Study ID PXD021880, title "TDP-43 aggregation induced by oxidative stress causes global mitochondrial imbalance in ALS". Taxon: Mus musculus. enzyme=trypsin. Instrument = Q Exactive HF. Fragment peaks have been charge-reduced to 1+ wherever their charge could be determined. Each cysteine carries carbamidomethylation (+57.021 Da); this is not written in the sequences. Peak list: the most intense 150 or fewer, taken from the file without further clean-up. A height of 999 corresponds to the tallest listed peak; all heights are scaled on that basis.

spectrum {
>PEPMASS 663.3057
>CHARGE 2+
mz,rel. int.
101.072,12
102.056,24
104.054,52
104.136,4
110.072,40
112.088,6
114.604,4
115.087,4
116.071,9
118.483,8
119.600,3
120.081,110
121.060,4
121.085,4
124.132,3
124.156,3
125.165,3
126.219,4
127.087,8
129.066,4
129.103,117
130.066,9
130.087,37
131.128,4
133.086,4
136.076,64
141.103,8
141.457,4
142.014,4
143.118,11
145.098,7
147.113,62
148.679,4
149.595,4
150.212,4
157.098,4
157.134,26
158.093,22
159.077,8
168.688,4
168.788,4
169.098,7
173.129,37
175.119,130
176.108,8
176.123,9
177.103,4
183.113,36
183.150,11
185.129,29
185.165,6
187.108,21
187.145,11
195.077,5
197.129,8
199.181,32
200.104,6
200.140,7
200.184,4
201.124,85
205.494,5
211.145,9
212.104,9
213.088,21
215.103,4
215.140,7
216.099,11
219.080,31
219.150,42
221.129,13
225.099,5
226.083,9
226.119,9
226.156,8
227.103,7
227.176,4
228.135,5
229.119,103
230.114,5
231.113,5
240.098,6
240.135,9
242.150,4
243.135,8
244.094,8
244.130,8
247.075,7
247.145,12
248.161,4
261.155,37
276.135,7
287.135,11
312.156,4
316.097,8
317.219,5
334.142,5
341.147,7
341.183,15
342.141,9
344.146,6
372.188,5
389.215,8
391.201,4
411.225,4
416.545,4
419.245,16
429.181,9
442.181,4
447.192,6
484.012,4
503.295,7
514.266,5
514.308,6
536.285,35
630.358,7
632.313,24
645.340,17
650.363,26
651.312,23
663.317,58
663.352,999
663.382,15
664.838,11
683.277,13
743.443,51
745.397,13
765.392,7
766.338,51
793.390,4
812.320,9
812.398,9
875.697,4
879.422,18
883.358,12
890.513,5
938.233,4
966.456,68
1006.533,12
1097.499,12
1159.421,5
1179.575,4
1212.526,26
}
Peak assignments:
m/z 101.072: Imm-Q
m/z 104.054: Imm-M
m/z 120.081: Imm-F
m/z 121.085: Imm-F isotope
m/z 129.103: y1-H2O
m/z 130.087: y1-NH3
m/z 147.113: y1
m/z 201.124: a2
m/z 229.119: b2
m/z 244.130: y2-NH3
m/z 261.155: y2
m/z 344.146: int. LDD
m/z 372.188: y3-NH3
m/z 389.215: y3
m/z 429.181: b4-H2O
m/z 447.192: b4
m/z 536.285: y4
m/z 651.312: y5
m/z 766.338: y6
m/z 879.422: y7
m/z 966.456: y8
m/z 1097.499: y9
m/z 1212.526: y10
Peptide call: IDMSLDDFQNK - very high
Modified residues: none
Chemical formula: C56H88N14O21S
Calculated monoisotopic mass: 1324.5969 Da
Precursor mass error: -0.1 ppm
Intensity explained: 27%
Cleavages seen: 10 of 10
Protein: BCLAF1 and THRAP3 family member 3 (Bclaf3, A2AG58)
Residues: 538-548
Measured neutral mass: 1324.597 Da
Stretches of unproven order: none